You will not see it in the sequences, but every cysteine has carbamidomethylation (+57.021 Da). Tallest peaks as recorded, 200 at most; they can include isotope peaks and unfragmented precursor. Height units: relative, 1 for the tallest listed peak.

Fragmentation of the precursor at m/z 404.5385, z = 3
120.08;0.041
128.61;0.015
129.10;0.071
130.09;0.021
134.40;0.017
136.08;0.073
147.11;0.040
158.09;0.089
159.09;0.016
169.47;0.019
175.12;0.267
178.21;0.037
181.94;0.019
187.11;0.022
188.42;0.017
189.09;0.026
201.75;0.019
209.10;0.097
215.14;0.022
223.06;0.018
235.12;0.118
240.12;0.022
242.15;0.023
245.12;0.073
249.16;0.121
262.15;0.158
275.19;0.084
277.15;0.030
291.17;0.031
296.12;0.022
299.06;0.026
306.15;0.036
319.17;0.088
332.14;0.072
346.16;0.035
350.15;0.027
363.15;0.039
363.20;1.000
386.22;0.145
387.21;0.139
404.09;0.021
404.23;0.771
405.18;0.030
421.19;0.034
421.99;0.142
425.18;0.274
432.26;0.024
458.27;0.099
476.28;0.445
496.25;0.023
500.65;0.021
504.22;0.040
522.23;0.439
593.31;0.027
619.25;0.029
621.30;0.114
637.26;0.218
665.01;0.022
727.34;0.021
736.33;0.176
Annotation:
m/z 175.12: y1
m/z 262.15: y2
m/z 363.20: y3
m/z 476.28: y4
m/z 350.15: b3
m/z 421.19: b4
m/z 522.23: b5
m/z 637.26: b6
m/z 736.33: b7
m/z 158.09: y1-NH3
m/z 245.12: y2-NH3
m/z 458.27: y4-H2O
m/z 387.21: y7-H2O(2+)
m/z 332.14: b3-H2O
m/z 504.22: b5-H2O
m/z 619.25: b6-H2O
m/z 189.09: int. TS
m/z 209.10: int. HA
m/z 215.14: int. IT
m/z 235.12: int. PH
m/z 306.15: int. PHA
m/z 425.18: int. HATD
m/z 621.30: int. PHATDV
m/z 159.09: y1-NH3+i
Best match: DPHATDVITSR
Match confidence: high
Lower-ranked matches: -
PTMs: none
Calculated mass: 1210.5942 Da
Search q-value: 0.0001
Protein match: La-related protein 1-like (LOC113508673, A0A7E5X2W4)
Residues: 962-972
Organism: Trichoplusia ni
Measured neutral mass: 1210.594 Da

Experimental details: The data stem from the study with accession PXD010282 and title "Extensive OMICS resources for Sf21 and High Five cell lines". Species listed for the study: Spodoptera frugiperda and Trichoplusia ni. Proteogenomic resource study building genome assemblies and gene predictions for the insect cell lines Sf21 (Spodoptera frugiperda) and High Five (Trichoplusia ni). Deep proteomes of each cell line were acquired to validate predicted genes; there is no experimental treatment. Experimental condition: strain: High Five; material: cells; extract: tryptic peptides, high pH reversed-phase prefractionated; method: MaxQuant Andromeda peak list, HCD FTMS. Enzyme: trypsin. Processing: isotope clusters collapsed and converted to charge 1; other peaks left as measured.